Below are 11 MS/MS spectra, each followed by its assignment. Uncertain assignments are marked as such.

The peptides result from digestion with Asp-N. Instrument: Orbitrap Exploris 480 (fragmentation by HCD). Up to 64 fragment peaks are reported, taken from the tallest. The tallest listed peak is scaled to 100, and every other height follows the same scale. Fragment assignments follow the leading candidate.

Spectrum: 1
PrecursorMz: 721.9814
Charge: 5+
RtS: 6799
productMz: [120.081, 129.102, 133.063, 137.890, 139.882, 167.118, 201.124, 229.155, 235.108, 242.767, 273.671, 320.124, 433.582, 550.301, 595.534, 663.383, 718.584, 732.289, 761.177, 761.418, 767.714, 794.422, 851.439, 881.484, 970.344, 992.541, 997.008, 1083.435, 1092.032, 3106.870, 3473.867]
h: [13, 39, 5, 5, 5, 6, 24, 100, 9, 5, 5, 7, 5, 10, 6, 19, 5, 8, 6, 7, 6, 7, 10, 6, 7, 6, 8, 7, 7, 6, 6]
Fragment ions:
- y4+, 550.301
- y5+ +L, 663.383
- y6+ +M, 794.422
- y7+ +G, 851.439
- y18++, 997.008
- b6+, 761.418
- a2+, 201.124
- Imm-F, 120.081
Top hit: DIKEFKSMFIVFKGVTPTKTVEDNGMLRFEV
ID confidence: uncertain
Other possibilities: none
Precursor neutral mass: 3604.871 Da

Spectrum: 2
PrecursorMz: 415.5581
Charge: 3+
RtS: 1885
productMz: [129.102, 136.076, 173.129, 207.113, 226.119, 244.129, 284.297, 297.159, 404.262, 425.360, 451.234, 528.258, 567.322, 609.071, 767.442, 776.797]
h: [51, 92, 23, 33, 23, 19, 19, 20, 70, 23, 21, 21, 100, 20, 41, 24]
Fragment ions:
- y3+ +TKR, 404.262
- y4+ +Y, 567.322
- y6+ +SL, 767.442
- b2+ +DK, 244.129
- b2-H2O+, 226.119
- b3-H2O+, 297.159
- Imm-Y, 136.076
Top hit: DKAYSLYTKR
ID confidence: probable
Other possibilities: none
Molecular formula: C56H89N15O17 | Theoretical neutral mass: 1243.6561 Da | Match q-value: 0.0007 | Precursor neutral mass: 1243.652 Da

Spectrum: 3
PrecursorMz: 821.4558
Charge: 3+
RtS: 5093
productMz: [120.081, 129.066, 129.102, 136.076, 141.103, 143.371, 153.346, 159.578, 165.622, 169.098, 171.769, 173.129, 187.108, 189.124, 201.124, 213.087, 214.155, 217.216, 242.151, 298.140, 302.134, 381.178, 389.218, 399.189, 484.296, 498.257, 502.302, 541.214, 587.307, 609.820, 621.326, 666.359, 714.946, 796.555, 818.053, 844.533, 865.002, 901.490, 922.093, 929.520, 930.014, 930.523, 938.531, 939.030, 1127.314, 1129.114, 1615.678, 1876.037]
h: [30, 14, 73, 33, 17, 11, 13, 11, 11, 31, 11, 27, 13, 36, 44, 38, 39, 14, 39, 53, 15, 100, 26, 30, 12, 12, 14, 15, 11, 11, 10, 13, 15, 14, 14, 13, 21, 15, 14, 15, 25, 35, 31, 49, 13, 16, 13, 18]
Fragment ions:
- y2+ +VA, 189.124
- y6+, 587.307
- b2+ +QI, 242.151
- b3+ +F, 389.218
- b4+ +I, 502.302
- b7+ +KTL, 844.533
- b17+, 1876.037
- b17++, 938.531
- b4-H2O+, 484.296
- b16-H2O++, 865.002
- b17-H2O++, 929.520
- b17-NH3++, 930.014
- b21-NH3++, 1129.114
- a2+, 214.155
- int EPA, 298.140
- int TAE, 302.134
- int TEPA, 399.189
- int PAETV, 498.257
- Imm-F, 120.081
- b17-NH3++ iso1, 930.523
- b17++ iso1, 939.030
Top hit: QIFIKTLTGKTITAETEPAETVA
ID confidence: probable
Other possibilities: none
Molecular formula: C110H184N26O37 | Theoretical neutral mass: 2461.3316 Da | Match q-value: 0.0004 | Precursor neutral mass: 2461.346 Da

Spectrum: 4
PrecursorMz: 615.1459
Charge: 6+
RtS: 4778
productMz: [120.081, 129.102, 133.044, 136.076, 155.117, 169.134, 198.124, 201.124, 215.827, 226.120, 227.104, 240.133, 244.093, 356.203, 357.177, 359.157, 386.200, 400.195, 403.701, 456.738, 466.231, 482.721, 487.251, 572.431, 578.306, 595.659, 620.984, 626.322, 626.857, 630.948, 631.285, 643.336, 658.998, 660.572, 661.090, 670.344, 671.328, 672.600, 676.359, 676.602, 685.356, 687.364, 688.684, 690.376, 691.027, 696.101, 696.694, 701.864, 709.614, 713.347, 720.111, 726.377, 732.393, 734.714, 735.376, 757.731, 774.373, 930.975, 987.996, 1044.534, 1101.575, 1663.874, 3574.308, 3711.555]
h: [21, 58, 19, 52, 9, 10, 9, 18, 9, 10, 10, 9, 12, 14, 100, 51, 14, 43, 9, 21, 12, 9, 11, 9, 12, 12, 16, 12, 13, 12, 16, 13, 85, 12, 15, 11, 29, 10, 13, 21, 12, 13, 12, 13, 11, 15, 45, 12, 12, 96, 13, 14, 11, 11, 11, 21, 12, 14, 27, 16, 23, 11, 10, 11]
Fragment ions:
- y3+ +PQD, 359.157
- y4+ +K, 487.251
- y6+ +PE, 713.347
- y6++, 357.177
- b5+, 671.328
- b6++ +Q, 400.195
- b7++ +L, 456.738
- b15++, 930.975
- b15+++, 620.984
- b16++ +N, 987.996
- b16+++, 658.998
- b17++ +L, 1044.534
- b17+++, 696.694
- y2-H2O+, 244.093
- a5+, 643.336
- int PQ-CO, 198.124
- int PQ, 226.120
- int PE, 227.104
- int AAP, 240.133
- Imm-C(cam), 133.044
- Imm-Y, 136.076
Top hit: DRVYHQLMGHRPQLENLLC(cam)KVNEAAPEKPQD
ID confidence: probable
Other possibilities: none
Molecular formula: C158H253N49O49S2 | Theoretical neutral mass: 3684.8253 Da | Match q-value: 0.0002 | Precursor neutral mass: 3684.832 Da

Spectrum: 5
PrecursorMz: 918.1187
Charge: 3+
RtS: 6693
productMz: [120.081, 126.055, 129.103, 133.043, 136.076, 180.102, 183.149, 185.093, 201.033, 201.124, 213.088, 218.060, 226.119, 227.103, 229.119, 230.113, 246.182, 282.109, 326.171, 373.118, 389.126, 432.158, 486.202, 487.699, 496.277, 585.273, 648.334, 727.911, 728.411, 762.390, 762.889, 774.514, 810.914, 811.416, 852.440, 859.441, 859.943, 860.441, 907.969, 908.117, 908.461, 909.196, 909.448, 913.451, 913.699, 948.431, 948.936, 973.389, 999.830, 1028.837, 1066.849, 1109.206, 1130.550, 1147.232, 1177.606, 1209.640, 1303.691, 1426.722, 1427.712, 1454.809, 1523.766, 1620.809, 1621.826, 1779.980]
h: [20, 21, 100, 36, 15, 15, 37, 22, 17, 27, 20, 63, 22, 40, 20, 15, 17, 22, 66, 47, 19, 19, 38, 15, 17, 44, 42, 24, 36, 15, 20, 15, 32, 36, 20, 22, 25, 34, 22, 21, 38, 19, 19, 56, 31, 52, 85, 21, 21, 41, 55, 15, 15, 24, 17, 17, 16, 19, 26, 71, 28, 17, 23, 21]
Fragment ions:
- y2+ +KV, 246.182
- y7+, 774.514
- y12+, 1454.809
- y12++, 727.911
- y15+ +PEV, 1779.980
- b2+ +DP, 213.088
- b3+ +C(cam), 373.118
- b4+ +L, 486.202
- b5+ +V, 585.273
- b8+ +C(cam)NN, 973.389
- a2+, 185.093
- Imm-F, 120.081
- Imm-C(cam), 133.043
- Imm-Y, 136.076
- y12++ iso1, 728.411
Top hit: DPC(cam)LVC(cam)NNPEVPFC(cam)YIKLSSIKV
ID confidence: probable
Other possibilities: none
Molecular formula: C122H194N30O36S3 | Theoretical neutral mass: 2751.3434 Da | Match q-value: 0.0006 | Precursor neutral mass: 2751.334 Da

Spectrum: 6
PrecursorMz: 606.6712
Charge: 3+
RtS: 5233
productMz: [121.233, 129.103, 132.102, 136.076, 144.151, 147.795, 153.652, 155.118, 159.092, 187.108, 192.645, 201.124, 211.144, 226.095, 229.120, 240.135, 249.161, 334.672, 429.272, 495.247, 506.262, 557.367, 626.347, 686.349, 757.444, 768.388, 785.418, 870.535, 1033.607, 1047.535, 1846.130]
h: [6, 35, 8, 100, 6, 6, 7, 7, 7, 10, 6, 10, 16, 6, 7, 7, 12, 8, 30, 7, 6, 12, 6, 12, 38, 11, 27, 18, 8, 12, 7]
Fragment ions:
- y1+ +I, 132.102
- y4+ +PLS, 429.272
- y5+ +K, 557.367
- y7+ +AE, 757.444
- y8+ +I, 870.535
- b6+, 686.349
- b7+ +V, 785.418
- y2-H2O+, 201.124
- b6-H2O++, 334.672
- b7-NH3+, 768.388
- int PL, 211.144
- Imm-Y, 136.076
Top hit: DNKLSQVYIAEKPLSI
ID confidence: probable
Other possibilities: none
Molecular formula: C82H136N20O26 | Theoretical neutral mass: 1816.9935 Da | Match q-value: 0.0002 | Precursor neutral mass: 1816.992 Da

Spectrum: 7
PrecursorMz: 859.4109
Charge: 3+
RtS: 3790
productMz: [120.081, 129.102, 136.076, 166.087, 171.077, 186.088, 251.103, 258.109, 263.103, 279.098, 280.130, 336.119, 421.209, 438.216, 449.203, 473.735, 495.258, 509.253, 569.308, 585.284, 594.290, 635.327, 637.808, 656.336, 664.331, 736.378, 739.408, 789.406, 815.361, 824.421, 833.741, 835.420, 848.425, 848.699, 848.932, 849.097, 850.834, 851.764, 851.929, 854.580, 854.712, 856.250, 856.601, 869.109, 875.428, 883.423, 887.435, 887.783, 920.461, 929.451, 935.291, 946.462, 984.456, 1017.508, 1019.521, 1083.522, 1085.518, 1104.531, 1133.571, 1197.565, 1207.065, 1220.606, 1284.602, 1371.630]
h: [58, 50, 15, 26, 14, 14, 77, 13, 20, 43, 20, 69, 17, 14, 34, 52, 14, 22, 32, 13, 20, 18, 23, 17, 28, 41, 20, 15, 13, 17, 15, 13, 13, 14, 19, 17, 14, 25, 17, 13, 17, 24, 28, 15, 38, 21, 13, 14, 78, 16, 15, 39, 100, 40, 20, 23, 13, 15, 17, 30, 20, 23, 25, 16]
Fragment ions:
- y1+ +F, 166.087
- y2+ +N, 280.130
- y6+, 635.327
- y7+ +T, 736.378
- y9+ +TM(ox), 984.456
- y10+ +V, 1083.522
- y11+ +N, 1197.565
- y12+ +S, 1284.602
- y13+ +S, 1371.630
- b2+ +DY, 279.098
- b3+ +G, 336.119
- b4+ +I, 449.203
- b6+ +KS, 664.331
- b8+ +PN, 875.428
- b8++, 438.216
- b9+ +A, 946.462
- b9++, 473.735
- b10+ +A, 1017.508
- b10++, 509.253
- b11+ +S, 1104.531
- y2-NH3+, 263.103
- y9-CH4SO+, 920.461
- y10-CH4SO+, 1019.521
- y11-CH4SO+, 1133.571
- y12-CH4SO+, 1220.606
- b12-H2O++, 594.290
- b13-H2O++, 637.808
- a2+, 251.103
- a4+, 421.209
- int NA, 186.088
- Imm-F, 120.081
- Imm-Y, 136.076
Top hit: DYGIKSPNAASTSSNVTM(ox)TRGAANF
ID confidence: secure
Other possibilities: none
Molecular formula: C107H170N32O40S | Theoretical neutral mass: 2575.1973 Da | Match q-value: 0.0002 | Precursor neutral mass: 2575.211 Da

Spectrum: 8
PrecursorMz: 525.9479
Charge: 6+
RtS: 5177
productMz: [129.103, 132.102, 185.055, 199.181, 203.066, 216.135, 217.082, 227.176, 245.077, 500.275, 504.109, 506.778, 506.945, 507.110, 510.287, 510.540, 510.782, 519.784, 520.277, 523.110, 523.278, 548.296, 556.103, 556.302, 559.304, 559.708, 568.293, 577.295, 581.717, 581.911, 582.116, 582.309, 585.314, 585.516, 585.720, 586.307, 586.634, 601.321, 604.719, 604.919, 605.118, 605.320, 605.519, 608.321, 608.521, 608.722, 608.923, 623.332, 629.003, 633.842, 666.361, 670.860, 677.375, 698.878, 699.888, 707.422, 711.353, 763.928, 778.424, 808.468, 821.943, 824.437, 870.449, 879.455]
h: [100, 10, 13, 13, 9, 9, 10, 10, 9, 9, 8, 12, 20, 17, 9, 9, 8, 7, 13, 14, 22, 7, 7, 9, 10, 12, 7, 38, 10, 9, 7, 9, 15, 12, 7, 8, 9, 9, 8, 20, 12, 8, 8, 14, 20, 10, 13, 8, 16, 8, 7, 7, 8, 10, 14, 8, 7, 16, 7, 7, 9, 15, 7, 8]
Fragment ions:
- y1+ +L, 132.102
- y5+, 707.422
- y6+ +T, 808.468
- y8++ +ET, 519.784
- y9++ +D, 577.295
- y10++ +I, 633.842
- y25^6, 506.778
- b15+++, 586.307
- b16+++ +K, 629.003
- y8-H2O++, 510.782
- y9-H2O++, 568.293
- a2+, 203.066
- parent-NH3^6, 523.110
- y25^6 iso1, 506.945
- y25^6 iso2, 507.110
- parent-NH3^6 iso1, 523.278
Top hit: DDKQNLNRELRSSISKIDETTQRYKL
ID confidence: probable
Other possibilities: none
Molecular formula: C132H224N42O47 | Theoretical neutral mass: 3149.6429 Da | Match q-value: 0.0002 | Precursor neutral mass: 3149.644 Da

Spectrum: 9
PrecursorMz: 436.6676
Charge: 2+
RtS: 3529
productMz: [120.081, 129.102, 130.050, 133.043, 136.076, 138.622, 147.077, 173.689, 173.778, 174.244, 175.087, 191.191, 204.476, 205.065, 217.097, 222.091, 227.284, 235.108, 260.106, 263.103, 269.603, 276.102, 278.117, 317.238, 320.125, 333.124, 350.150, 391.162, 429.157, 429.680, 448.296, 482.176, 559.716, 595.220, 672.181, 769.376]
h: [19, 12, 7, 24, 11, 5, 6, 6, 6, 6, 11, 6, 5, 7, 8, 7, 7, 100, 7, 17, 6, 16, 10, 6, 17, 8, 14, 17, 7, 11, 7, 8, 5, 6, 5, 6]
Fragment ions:
- y2+ +C(cam)V, 278.117
- y4+ +M(ox)G, 482.176
- b2+ +DF, 263.103
- b3+ +G, 320.125
- b4+ +A, 391.162
- b6+ +M(ox)G, 595.220
- y2-H2O+, 260.106
- a2+, 235.108
- int M(ox)G, 205.065
- int GAM(ox), 276.102
- int GAM(ox)G, 333.124
- Imm-F, 120.081
- Imm-C(cam), 133.043
Top hit: DFGAM(ox)GC(cam)V
ID confidence: secure
Other possibilities: none
Molecular formula: C35H53N9O13S2 | Theoretical neutral mass: 871.3204 Da | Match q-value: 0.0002 | Precursor neutral mass: 871.321 Da

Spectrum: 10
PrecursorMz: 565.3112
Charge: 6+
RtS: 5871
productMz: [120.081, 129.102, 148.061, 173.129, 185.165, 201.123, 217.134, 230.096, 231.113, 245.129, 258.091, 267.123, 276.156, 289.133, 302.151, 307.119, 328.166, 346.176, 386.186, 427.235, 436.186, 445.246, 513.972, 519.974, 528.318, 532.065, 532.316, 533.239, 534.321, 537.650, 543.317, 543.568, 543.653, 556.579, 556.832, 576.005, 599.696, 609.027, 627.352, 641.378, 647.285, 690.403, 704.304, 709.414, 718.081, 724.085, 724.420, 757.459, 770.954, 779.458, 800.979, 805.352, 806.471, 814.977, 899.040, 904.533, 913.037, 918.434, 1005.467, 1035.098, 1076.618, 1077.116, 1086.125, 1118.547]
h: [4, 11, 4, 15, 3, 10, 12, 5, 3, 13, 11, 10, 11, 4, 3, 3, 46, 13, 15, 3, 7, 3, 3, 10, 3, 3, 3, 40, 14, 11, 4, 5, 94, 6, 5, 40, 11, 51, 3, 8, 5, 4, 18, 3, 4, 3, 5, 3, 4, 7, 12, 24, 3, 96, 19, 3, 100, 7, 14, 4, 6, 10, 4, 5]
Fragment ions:
- y1+ +E, 148.061
- y2+ +K, 276.156
- y3+ +C(cam), 436.186
- y4+ +P, 533.239
- y4++, 267.123
- y5+ +N, 647.285
- y6+ +G, 704.304
- y7+ +T, 805.352
- y8+ +L, 918.434
- y9+ +S, 1005.467
- y10+ +L, 1118.547
- b14++, 779.458
- b14+++, 519.974
- b15++ +A, 814.977
- b15+++, 543.653
- b16+++ +P, 576.005
- b17++ +V, 913.037
- b17+++, 609.027
- b18+++ +P, 641.378
- b19++ +F, 1035.098
- b19+++, 690.403
- b20+++ +T, 724.085
- b15-NH3++, 806.471
- b20-H2O++, 1076.618
- b20-NH3++, 1077.116
- int TV-CO, 173.129
- int TV, 201.123
- int PF-CO, 217.134
- int PC(cam)-CO, 230.096
- int PF, 245.129
- int PC(cam), 258.091
- int C(cam)K, 289.133
- int PFT-H2O, 328.166
- int PFT, 346.176
- int PC(cam)K, 386.186
- int VPFT, 445.246
- Imm-F, 120.081
- b20+++ iso1, 724.420
Top hit: DSSKRKLTLTRLASAPVPFTVLSLTGNPC(cam)KE
ID confidence: secure
Other possibilities: none
Molecular formula: C148H252N42O46S | Theoretical neutral mass: 3385.8392 Da | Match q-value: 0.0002 | Precursor neutral mass: 3385.824 Da

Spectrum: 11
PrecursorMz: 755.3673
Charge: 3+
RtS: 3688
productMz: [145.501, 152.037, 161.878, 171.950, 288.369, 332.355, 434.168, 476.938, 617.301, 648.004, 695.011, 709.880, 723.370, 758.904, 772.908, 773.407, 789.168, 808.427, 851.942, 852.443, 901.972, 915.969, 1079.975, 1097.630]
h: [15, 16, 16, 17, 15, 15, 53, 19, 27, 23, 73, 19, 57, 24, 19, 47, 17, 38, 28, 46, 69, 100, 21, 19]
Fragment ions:
- y3+ +HDY, 434.168
- b12++, 723.370
- b13++ +V, 772.908
- b14++ +A, 808.427
- b15++ +S, 851.942
- b16++ +Q, 915.969
- b15++ iso1, 852.443
Top hit: (ac)-MYRTSRINNAPVVASQHDY
ID confidence: probable
Other possibilities: none
Molecular formula: C97H150N30O31S | Theoretical neutral mass: 2263.0804 Da | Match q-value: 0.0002 | Precursor neutral mass: 2263.080 Da